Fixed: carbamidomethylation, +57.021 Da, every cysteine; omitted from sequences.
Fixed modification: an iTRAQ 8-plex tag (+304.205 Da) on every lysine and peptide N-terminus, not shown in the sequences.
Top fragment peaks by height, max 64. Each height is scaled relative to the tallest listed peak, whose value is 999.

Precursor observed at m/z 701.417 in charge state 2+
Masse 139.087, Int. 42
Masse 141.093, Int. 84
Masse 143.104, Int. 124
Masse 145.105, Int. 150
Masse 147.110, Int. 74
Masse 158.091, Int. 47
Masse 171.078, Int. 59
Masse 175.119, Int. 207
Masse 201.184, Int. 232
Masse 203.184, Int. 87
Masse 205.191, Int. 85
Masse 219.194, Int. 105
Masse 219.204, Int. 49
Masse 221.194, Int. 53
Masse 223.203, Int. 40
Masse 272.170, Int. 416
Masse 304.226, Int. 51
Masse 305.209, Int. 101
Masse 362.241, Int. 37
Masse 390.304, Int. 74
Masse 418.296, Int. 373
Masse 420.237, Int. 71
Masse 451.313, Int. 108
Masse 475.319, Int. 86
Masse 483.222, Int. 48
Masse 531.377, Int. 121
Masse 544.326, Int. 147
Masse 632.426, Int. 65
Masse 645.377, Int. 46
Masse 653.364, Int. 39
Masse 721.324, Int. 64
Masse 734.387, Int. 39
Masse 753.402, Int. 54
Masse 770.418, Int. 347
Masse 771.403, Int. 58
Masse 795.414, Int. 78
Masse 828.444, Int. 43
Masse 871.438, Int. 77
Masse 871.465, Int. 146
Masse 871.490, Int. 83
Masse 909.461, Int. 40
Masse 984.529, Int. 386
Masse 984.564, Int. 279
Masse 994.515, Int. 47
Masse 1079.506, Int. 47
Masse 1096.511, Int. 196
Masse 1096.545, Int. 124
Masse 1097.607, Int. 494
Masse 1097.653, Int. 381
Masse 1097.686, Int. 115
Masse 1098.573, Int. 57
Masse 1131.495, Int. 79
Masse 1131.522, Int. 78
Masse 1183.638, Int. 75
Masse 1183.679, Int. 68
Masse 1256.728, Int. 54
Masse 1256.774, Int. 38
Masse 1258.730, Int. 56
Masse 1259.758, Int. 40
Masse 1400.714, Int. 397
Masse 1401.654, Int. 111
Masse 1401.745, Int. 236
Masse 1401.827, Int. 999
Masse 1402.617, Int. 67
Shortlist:
#1 LLTPEGAQLR | high, 99%
Chemical formula: C55[13C]7H108N17[15N]O18; Theoretical neutral mass: 1400.8294 Da; Explained intensity: 28%; Cleavages seen: 5 of 9; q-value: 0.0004; Protein match: Spectrin alpha, erythrocytic 1 (SPTA1, A0ABI7X200); Protein positions: 1168-1177; Protein's organism: Felis catus; Precursor neutral mass: 1400.819 Da
Peak annotations: [(158.091, "y1-NH3"), (175.119, "y1"), (390.304, "a1"), (418.296, "b1"), (483.222, "int. PEGAQ"), (531.377, "b2"), (544.326, "y5"), (632.426, "b3"), (753.402, "y7-NH3"), (770.418, "y7"), (871.465, "y8"), (984.564, "y9"), (1097.607, "b8-NH3")]

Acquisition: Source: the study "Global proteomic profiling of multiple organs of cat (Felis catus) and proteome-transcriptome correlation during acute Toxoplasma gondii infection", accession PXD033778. Organism(s): Felis catus. Experimental condition: time: 7 days post-infection. Enzymatic digestion was performed using trypsin. Which instrument? TripleTOF 5600.